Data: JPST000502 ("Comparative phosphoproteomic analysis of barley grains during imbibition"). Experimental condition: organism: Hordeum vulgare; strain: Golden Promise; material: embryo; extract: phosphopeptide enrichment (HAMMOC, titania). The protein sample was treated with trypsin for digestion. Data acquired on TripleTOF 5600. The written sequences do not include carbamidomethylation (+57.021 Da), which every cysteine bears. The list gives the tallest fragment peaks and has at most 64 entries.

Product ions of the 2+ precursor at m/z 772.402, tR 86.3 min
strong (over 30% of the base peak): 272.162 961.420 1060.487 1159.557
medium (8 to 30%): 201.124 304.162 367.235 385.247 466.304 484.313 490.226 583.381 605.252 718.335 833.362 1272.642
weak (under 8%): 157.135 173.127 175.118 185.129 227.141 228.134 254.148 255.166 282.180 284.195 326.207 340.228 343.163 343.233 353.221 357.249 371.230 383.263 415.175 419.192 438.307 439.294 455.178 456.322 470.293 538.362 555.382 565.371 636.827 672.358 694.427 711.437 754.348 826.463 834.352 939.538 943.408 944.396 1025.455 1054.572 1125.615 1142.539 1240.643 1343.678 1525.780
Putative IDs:
- SLALVVQDIDADER | 99%
PTMs: none; Theoretical neutral mass: 1542.7890 Da; Cleavages seen: 12 of 13; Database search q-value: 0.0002; Order not fixed by the main ion series: S1-L2
Assigned peaks: a2 173.127 | y1 175.118 | internal-LA 185.129 | b2 201.124 | internal-VQ 228.134 | b3-H2O 254.148 | b3 272.162 | internal-ALV 284.195 | y2 304.162 | internal-VQD 343.163 | a4 357.249 | b4-H2O 367.235 | internal-ALVV 383.263 | b4 385.247 | y3 419.192 | b5-H2O 466.304 | b5 484.313 | y4 490.226 | a6 555.382 | b6-H2O 565.371 | b6 583.381 | y5 605.252 | y11++ 636.827 | b7 711.437 | y6 718.335 | b8 826.463 | y7 833.362 | b9 939.538 | y8-H2O 943.408 | y8-NH3 944.396 | y8 961.420 | b10 1054.572 | y9 1060.487 | b11 1125.615 | y10-NH3 1142.539 | y10 1159.557 | b12 1240.643 | y11 1272.642 | y12 1343.678